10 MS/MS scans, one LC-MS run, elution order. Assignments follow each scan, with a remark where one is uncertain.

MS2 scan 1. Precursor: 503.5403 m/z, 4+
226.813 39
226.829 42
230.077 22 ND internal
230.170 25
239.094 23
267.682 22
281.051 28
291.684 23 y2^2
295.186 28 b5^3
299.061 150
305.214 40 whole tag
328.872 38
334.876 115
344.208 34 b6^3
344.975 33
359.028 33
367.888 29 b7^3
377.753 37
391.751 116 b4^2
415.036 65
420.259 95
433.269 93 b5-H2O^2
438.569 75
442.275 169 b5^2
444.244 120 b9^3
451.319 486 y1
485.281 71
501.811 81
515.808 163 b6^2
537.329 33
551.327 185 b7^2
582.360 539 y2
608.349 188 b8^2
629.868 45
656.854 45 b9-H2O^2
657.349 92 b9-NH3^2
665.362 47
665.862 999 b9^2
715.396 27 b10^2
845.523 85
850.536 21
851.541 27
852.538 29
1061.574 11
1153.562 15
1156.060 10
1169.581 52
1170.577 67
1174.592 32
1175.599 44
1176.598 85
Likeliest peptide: [+304.2071]-RIAHTFANDVMK[+304.2071]
Reliability: 99%
Runners-up: none

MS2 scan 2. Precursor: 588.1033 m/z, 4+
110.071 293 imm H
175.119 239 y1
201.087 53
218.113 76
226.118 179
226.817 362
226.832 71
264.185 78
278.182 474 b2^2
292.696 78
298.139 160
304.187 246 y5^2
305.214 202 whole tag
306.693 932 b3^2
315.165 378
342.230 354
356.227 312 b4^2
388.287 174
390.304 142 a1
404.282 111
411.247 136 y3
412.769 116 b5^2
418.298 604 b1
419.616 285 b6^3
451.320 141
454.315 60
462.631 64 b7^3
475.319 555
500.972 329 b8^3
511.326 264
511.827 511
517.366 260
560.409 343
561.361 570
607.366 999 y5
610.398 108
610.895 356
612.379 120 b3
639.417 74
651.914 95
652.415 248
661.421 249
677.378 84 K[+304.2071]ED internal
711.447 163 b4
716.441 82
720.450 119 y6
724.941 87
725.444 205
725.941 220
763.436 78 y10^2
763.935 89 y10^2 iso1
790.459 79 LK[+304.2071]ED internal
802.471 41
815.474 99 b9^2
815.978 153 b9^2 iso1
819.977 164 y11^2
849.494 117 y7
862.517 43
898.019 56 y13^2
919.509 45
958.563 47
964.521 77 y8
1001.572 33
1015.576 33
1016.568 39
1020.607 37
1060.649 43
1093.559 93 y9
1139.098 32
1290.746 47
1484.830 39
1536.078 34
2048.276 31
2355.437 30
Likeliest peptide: [+304.2071]-LHGVLK[+304.2071]EDELPVVHR
Reliability: 99%
Runners-up: none

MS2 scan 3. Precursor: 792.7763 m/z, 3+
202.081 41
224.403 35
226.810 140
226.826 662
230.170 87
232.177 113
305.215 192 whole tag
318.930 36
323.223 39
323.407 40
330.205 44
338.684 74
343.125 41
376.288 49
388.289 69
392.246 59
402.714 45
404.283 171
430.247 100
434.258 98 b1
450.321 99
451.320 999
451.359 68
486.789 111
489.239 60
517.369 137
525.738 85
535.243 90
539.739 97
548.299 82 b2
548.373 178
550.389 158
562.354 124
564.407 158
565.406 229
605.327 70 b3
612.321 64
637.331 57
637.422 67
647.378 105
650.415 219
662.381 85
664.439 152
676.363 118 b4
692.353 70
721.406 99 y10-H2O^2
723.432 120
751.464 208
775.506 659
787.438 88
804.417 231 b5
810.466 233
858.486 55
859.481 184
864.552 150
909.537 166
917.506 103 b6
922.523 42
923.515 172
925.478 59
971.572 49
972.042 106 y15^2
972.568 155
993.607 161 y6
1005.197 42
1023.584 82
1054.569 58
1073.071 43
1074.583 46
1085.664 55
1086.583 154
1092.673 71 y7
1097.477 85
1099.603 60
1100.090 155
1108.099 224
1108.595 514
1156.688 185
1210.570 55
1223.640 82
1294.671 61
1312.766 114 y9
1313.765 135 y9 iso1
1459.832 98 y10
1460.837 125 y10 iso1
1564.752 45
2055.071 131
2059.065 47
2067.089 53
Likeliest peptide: [+304.2071]-ENGAQLFGYVGEISK[+304.2071]R
Reliability: 90%
Runners-up: none

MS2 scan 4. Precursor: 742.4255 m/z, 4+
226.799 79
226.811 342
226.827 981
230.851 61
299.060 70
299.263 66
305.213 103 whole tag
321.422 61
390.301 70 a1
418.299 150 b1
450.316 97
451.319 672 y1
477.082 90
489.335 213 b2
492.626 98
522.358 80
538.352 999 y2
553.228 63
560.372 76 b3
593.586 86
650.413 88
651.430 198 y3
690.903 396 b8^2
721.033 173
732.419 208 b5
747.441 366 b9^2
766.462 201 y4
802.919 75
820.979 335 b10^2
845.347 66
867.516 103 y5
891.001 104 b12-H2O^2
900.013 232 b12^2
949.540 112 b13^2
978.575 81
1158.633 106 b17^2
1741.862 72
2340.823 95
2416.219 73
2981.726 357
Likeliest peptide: [+304.2071]-LAAGDTDK[+304.2071]LFGTVTTTDISK[+304.2071]
Reliability: 99%
Runners-up: none

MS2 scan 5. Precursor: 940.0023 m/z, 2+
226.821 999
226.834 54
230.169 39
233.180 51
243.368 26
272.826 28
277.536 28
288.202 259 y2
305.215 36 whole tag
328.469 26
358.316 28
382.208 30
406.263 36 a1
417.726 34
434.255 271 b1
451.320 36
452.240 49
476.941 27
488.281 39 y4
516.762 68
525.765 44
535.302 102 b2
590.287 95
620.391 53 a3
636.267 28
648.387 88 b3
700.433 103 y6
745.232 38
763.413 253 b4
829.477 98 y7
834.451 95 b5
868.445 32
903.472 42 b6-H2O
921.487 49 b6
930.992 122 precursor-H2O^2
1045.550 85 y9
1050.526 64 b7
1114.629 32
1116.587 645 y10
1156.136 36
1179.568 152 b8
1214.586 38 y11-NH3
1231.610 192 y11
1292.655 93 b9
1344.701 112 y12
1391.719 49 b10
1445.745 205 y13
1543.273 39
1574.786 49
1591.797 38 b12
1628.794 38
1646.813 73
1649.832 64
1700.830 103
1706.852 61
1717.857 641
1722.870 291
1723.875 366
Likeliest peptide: [+304.2071]-ETIDASEELVAEIR
Reliability: 99%
Runners-up: none

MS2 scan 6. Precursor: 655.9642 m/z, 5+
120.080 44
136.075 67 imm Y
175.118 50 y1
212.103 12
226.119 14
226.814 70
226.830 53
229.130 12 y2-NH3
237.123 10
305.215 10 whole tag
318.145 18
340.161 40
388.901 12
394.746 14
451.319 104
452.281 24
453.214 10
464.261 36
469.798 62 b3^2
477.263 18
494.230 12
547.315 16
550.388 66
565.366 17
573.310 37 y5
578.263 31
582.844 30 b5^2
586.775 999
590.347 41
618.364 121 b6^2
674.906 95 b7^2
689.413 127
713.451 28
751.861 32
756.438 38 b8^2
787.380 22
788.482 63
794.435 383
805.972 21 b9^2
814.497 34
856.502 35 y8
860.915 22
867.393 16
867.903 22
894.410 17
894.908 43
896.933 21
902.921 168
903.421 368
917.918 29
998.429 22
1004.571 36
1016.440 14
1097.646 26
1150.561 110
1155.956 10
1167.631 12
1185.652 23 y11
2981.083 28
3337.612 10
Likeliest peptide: [+304.2071]-SK[+304.2071]NPEAIYVPGYYTEVGLIAQQAR
Reliability: 90%
Runners-up: none

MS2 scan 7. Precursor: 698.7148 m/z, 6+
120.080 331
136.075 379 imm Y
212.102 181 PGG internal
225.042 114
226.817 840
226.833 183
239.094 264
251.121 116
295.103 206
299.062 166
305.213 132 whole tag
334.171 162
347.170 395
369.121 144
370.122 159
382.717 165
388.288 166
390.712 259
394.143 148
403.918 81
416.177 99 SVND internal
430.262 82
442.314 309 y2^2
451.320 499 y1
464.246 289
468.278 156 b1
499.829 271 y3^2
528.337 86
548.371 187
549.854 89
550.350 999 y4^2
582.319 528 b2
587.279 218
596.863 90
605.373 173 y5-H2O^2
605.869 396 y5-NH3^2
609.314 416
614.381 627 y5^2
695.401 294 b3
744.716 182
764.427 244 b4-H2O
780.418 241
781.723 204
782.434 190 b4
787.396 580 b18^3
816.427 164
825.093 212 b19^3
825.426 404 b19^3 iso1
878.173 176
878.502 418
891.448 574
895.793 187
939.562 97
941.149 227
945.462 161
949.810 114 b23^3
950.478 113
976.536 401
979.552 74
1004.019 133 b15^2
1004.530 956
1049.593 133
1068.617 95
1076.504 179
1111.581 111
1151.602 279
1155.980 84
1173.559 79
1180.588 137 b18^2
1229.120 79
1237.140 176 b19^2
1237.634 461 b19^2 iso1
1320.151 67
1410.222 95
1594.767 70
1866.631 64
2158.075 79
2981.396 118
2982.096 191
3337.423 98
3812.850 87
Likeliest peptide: [+304.2071]-YNISVNDVVDAIRNEHSELPGGYIQTDK[+304.2071]K[+304.2071]
Reliability: 90%
Runners-up: none

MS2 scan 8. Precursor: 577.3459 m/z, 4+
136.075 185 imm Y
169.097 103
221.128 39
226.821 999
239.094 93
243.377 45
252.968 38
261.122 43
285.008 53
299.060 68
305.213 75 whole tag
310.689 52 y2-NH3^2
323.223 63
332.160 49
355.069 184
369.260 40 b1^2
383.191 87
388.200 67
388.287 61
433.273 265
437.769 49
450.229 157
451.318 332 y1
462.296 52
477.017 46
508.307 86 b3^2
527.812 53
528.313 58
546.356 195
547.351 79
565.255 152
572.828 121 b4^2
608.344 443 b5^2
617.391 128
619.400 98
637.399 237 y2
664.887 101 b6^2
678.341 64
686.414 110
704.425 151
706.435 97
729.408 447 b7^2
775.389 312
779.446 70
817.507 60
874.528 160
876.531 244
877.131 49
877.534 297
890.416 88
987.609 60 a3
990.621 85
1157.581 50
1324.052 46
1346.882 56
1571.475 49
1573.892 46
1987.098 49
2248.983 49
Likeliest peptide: [+304.2071]-K[+304.2071]YDEAIEVLWK[+304.2071]
Reliability: 99%
Runners-up: none

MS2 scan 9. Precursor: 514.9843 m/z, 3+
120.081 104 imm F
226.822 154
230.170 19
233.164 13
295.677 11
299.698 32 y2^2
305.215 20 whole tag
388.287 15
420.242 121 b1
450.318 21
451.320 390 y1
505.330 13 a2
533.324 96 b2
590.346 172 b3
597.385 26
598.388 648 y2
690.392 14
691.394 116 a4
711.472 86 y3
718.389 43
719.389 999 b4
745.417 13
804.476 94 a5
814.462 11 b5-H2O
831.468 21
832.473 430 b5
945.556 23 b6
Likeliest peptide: [+304.2071]-DIGELIFK[+304.2071]
Reliability: 90%
Runners-up: [+304.2071]-DLGELIFK[+304.2071] 5%

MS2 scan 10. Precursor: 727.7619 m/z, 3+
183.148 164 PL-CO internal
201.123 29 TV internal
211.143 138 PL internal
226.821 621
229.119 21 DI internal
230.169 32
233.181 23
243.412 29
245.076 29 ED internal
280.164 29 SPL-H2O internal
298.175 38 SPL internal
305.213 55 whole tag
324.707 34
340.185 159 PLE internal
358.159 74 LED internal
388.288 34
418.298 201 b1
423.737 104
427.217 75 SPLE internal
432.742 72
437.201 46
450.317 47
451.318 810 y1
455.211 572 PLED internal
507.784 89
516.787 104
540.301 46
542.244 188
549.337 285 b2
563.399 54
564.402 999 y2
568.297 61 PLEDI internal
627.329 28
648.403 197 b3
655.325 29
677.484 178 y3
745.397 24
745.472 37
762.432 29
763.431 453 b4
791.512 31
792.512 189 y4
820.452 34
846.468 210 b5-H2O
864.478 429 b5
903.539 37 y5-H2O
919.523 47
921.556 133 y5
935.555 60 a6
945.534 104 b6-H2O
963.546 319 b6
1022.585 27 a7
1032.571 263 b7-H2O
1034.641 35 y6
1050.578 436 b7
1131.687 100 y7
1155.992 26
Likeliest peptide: [+304.2071]-IMVDTVSPLEDILK[+304.2071]
Reliability: 65%
Runners-up: [+304.2071]-IMVDTVSPLEDLLK[+304.2071] 35%

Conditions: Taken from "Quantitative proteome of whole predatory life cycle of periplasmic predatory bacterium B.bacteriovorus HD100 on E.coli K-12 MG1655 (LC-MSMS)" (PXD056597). Taxonomy: Bdellovibrio bacteriovorus HD100. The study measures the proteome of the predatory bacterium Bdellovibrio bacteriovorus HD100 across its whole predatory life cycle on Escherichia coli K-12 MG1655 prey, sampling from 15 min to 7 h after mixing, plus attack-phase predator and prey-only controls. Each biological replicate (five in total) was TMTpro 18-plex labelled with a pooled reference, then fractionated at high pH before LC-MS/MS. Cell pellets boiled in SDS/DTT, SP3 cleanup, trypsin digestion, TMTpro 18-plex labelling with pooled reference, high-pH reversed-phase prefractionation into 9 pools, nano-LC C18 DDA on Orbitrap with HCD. Sample conditions: strain: HD100 and K-12 MG1655; material: cell pellet; genotype: wild type; medium: Ca/HEPES buffer. The digest was prepared with trypsin. The mass spectrometer was Orbitrap Fusion Lumos.